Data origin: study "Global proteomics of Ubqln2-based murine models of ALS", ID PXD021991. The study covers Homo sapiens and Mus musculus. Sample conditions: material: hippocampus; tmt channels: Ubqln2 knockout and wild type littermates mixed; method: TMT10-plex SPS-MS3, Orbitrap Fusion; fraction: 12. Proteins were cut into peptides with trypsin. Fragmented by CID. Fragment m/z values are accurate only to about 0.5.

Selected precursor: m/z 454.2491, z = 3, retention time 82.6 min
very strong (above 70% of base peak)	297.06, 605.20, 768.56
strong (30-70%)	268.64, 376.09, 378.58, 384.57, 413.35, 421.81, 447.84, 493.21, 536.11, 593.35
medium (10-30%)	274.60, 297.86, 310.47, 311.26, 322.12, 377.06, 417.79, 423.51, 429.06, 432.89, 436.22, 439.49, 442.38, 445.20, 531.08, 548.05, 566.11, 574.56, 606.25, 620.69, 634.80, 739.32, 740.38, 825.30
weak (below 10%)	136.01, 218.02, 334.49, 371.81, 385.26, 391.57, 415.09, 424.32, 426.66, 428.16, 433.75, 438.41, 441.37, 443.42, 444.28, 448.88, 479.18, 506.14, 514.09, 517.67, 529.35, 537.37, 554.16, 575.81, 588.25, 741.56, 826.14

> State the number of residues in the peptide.
7 residues.

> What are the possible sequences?
* [+229.1629]-FEVYGC[+57.0215]K[+229.1629] - almost certain

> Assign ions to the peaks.
- 297.06: y3++
- 605.20: b3
- 593.35: y3
- 413.35: b5++
- 376.09: y1
- 378.58: y4++
- 493.21: b6++ or y6++
- 268.64: y2++
- 536.11: y2
- 384.57: b4++
- 825.30: b5
- 606.25: b3 M+1
- 826.14: b5 M+1
- 136.01: immonium Y
- 506.14: b2
- 428.16: y5++